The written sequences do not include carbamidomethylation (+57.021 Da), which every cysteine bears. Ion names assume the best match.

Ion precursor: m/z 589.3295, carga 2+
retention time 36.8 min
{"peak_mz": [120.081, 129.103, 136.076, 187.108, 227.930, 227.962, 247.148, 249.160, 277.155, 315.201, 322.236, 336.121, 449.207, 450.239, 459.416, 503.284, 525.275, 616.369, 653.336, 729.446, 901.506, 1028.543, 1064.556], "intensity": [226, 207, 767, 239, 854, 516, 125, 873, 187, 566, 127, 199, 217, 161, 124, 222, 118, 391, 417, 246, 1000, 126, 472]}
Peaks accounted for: y3 +PAK = 315.201; y5 +ST = 503.284; y6 +I = 616.369; y7 +I = 729.446; y9 +GD = 901.506; y10 +Y = 1064.556; b2 +IY = 277.155; b4 +GD = 449.207; y1-18 = 129.103; a2 = 249.160; internal-YGD = 336.121; imm Y = 136.076
Best hit: IYGDIISTPAK (confidence 99%)
Modifications: none
Theoretical neutral mass: 1176.6390 Da
Precursor error: +4.6 ppm
Bonds covered: 6 of 10
Neutral mass: 1176.644 Da
Stretches of unproven order: G3-D4, S7-T8, P9-K11

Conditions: Organisms in this study: Mus musculus and Heterocephalus glaber. The sample: extract: in-gel tryptic digest. enzyme=trypsin. Fragment spectra were generated by HCD and measured on Orbitrap Exploris 480.